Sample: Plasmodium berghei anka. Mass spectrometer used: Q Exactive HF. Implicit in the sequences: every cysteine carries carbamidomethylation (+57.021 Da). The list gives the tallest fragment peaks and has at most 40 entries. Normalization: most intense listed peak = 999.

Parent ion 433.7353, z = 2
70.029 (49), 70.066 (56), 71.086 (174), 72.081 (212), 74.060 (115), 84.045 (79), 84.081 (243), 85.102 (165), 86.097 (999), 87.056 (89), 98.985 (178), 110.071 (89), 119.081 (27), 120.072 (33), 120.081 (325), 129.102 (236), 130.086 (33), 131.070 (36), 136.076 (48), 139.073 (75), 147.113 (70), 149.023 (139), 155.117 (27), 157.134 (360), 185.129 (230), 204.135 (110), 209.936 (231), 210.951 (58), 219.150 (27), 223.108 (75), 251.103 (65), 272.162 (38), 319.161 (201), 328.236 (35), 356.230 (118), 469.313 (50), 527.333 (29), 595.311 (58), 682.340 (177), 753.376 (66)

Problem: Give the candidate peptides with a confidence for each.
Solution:
- AISYIGN[Deamidated]K (prob. 0.99)

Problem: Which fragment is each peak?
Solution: [(84.081, "imm. K-NH3"), (86.097, "imm. L/I"), (129.102, "y1-H2O"), (130.086, "y1-NH3"), (136.076, "imm. Y"), (147.113, "y1"), (157.134, "a2"), (185.129, "b2"), (223.108, "internal-SY-CO"), (251.103, "internal-SY"), (272.162, "b3"), (319.161, "y3"), (595.311, "y5"), (682.340, "y6")]

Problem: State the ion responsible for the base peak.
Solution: Ion: imm. L/I. m/z: 86.097. Corresponds to the immonium ion of leucine or isoleucine.